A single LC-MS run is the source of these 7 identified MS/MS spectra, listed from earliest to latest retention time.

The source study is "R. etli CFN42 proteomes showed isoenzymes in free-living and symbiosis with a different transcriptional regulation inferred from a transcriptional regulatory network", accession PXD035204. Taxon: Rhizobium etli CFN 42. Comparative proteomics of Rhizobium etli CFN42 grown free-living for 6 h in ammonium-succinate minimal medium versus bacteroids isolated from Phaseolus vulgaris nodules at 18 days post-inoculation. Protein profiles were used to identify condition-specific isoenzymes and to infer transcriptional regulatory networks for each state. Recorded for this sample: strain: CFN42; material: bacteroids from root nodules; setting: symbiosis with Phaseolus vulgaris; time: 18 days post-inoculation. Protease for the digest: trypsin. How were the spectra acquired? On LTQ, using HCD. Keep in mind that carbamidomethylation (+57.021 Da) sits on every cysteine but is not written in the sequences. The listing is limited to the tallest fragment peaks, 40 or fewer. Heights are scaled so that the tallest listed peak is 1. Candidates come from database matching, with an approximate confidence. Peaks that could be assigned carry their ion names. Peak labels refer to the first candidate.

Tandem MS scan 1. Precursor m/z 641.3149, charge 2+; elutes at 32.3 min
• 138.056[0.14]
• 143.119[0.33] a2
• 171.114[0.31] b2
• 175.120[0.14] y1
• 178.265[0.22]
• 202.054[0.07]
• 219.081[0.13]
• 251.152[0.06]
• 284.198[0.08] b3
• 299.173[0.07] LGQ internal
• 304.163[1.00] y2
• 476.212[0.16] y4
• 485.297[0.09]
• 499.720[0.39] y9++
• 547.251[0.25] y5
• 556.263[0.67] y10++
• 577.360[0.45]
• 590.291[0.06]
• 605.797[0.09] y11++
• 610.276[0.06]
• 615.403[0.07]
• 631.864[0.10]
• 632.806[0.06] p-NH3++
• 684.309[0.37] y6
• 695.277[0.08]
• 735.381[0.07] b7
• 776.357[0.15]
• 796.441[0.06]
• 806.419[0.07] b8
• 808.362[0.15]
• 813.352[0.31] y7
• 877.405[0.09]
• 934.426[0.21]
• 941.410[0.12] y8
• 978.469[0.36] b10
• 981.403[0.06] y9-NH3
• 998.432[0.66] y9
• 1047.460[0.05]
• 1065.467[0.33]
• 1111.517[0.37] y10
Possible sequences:
1. AVLGQEHAGDER, almost certain
Likely also present: AM[Oxidation]MGTGEAAGESR, charge 2, m/z 642.27; its peaks: b2 219.081, y6 590.291, y8 776.357, y9 877.405, y10 934.426, y11 1065.467

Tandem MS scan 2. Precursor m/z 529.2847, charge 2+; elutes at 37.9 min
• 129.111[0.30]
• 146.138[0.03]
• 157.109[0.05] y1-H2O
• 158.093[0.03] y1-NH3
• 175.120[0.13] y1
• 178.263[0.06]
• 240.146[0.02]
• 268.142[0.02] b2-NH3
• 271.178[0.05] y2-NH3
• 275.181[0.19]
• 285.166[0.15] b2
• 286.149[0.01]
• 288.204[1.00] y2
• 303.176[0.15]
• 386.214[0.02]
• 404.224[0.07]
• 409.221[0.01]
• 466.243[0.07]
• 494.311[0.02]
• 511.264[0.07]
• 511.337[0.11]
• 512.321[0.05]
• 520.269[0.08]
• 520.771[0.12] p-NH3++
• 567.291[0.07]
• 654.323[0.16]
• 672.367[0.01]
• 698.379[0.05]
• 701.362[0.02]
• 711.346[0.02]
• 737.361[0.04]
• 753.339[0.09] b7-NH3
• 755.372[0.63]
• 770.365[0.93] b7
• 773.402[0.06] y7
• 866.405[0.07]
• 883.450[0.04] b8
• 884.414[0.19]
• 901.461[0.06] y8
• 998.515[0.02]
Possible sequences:
1. RQPMAADLR, almost certain

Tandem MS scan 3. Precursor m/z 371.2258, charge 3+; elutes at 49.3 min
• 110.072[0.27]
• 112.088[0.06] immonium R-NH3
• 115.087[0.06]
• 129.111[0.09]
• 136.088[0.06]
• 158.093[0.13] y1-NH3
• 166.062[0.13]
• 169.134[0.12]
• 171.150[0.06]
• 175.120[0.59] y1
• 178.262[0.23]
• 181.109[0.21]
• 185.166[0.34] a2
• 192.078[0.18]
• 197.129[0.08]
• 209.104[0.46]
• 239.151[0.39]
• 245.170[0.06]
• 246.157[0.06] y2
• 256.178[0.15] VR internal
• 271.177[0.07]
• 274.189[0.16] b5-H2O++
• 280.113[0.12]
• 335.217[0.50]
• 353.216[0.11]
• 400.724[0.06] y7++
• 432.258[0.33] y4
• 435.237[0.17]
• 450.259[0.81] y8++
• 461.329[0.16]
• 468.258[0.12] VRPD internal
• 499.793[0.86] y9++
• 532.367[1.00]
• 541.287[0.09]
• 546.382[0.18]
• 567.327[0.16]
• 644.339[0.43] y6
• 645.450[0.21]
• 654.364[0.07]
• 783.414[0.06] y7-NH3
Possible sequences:
1. IVVRPDVSAR, almost certain

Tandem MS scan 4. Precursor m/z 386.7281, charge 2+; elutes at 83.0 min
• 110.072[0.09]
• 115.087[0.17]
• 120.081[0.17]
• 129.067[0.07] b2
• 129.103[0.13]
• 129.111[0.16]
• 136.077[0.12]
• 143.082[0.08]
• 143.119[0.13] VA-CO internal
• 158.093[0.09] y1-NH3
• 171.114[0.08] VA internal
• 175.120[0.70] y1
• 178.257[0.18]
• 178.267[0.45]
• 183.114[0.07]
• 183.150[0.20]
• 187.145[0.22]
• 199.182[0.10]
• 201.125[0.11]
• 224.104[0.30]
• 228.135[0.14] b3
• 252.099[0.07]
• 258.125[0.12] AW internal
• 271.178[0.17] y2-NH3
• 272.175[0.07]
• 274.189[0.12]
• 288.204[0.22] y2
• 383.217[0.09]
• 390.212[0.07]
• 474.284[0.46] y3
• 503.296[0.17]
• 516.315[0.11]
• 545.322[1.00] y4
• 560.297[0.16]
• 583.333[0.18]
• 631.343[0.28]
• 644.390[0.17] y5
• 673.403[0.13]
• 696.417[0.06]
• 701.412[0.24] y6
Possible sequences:
1. AGVAWLR, almost certain

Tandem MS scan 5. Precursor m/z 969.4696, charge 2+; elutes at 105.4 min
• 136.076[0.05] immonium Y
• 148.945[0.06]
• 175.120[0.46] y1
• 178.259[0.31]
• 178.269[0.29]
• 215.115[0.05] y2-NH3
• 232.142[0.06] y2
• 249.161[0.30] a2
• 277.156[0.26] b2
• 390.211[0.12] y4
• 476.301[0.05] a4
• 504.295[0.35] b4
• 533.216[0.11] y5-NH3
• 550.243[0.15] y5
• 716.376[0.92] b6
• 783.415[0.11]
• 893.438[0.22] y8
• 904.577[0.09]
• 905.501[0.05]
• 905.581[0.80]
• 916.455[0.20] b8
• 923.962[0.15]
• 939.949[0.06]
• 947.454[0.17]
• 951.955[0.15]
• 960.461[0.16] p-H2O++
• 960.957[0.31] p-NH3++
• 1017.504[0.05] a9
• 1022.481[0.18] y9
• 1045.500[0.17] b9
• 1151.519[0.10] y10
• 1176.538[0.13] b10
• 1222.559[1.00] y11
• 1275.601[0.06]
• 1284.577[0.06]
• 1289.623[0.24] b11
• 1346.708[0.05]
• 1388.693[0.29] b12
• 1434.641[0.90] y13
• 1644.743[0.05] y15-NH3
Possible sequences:
1. YLARPDAEEMLVCGTGR, almost certain

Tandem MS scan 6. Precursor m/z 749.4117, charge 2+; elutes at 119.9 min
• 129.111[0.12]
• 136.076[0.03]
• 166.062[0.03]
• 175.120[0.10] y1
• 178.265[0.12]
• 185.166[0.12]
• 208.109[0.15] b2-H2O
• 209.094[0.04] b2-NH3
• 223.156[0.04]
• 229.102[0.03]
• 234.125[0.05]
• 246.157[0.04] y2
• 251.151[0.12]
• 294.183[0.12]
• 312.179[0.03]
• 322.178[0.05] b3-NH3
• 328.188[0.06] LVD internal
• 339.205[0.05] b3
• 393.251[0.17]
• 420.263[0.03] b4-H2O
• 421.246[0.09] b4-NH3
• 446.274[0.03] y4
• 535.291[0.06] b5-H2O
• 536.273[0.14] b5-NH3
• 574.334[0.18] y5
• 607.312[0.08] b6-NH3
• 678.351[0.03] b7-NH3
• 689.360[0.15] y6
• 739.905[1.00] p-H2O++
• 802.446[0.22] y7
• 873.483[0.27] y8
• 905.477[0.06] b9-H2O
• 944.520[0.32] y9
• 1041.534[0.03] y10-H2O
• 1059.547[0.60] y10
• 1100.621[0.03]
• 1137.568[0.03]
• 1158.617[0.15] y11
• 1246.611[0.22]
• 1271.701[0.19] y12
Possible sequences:
1. QPLVDAALDQTVAR picked at isotope +1, highly likely

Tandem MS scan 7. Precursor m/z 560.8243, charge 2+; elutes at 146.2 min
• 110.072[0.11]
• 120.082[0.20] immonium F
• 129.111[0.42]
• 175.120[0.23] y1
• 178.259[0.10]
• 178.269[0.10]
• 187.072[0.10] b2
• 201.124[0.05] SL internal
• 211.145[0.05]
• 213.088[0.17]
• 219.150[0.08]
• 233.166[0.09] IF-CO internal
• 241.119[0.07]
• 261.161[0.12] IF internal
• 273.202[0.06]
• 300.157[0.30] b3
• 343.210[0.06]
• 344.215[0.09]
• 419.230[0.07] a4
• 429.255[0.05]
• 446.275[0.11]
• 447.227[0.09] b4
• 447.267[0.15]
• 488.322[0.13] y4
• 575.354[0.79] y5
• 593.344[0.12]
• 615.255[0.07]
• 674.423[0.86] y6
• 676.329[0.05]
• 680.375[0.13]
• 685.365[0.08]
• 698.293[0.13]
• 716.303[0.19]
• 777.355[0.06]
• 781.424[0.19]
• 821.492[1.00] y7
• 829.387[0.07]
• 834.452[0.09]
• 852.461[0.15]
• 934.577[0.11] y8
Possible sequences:
1. ADIFVSSLLR, almost certain
Likely also present: HFAGSDTLATSFALSR, charge 3, m/z 560.95; its peaks: y4 446.275, y5 593.344, b6 615.255, y6 680.375, b7 716.303, y7 781.424, b8 829.387, y8 852.461